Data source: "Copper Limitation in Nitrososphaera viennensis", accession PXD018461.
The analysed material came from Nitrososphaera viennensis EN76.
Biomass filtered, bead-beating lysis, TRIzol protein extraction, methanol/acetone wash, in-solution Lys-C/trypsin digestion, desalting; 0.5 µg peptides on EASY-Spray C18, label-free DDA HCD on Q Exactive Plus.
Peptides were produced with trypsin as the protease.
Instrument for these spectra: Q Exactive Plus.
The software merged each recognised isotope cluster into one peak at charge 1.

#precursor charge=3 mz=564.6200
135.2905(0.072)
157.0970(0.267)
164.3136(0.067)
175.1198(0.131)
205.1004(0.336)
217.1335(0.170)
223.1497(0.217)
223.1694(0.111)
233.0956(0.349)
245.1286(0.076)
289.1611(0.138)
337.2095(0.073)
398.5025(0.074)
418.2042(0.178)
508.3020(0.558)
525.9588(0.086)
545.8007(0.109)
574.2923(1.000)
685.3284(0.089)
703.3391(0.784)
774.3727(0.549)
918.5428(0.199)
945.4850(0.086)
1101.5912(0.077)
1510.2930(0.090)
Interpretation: TMLASLMGLAEGVENR - good, 90%
PTMs: none
Precursor error: -0.0 ppm
Backbone bonds with an ion: 7 of 15
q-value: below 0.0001
From protein: Acetyl-CoA synthetase (ADP-forming) (NVIE_024650, A0A060HJJ1)
Species: Nitrososphaera viennensis
Neutral mass: 1690.838 Da
Identified fragments: {"157.0970": "int(GV)", "175.1198": "y1", "205.1004": "a2", "233.0956": "b2", "289.1611": "y2", "418.2042": "y3", "574.2923": "y5", "685.3284": "y6-H2O", "703.3391": "y6", "774.3727": "y7"}